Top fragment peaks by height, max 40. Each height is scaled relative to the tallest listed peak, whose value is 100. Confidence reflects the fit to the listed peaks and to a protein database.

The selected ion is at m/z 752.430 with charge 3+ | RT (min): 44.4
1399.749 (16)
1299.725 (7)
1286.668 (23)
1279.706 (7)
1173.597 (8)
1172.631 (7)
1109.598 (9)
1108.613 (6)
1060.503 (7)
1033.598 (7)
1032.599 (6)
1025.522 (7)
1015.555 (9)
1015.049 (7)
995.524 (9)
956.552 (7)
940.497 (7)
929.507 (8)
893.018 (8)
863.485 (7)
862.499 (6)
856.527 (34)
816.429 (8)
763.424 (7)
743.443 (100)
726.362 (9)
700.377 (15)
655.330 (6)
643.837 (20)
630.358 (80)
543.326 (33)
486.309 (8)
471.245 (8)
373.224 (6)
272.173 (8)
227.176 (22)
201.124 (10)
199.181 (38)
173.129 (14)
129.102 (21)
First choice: LIEDPFKISENLIISGTIPR
Confidence in the match: high
Runners-up: nothing close
Mods: none
Share of listed intensity explained: 77%
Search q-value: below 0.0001
Protein: Metallo-beta-lactamase domain-containing protein (MMP0581, Q6LZP3)
Taxon: Methanococcus maripaludis
Precursor neutral mass: 2254.268 Da
Fragment ions: 272.173: y2, 486.309: y4, 543.326: y5, 630.358: y6, 743.443: y7, 856.527: y8, 1299.725: y12, 893.018: y16++, 1015.049: y18++, 227.176: b2, 471.245: b4, 956.552: b8, 1172.631: b10, 1286.668: b11, 643.837: b11++, 1399.749: b12, 700.377: b12++, 199.181: a2, 173.129: internal IS-CO, 201.124: internal IS, 373.224: internal PFK, 1015.555: y18++ isotope

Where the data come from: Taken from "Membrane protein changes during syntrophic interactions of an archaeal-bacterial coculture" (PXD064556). Species in the dataset: Nitratidesulfovibrio vulgaris str. Hildenborough and Methanococcus maripaludis S2. Conditions of this sample: treatment: monoculture; material: whole cells; medium: CCMA medium, anaerobic, 37 °C; time: stationary phase. Proteins were proteolysed with trypsin. Mass spectrometer Orbitrap Exploris 480, fragmentation HCD.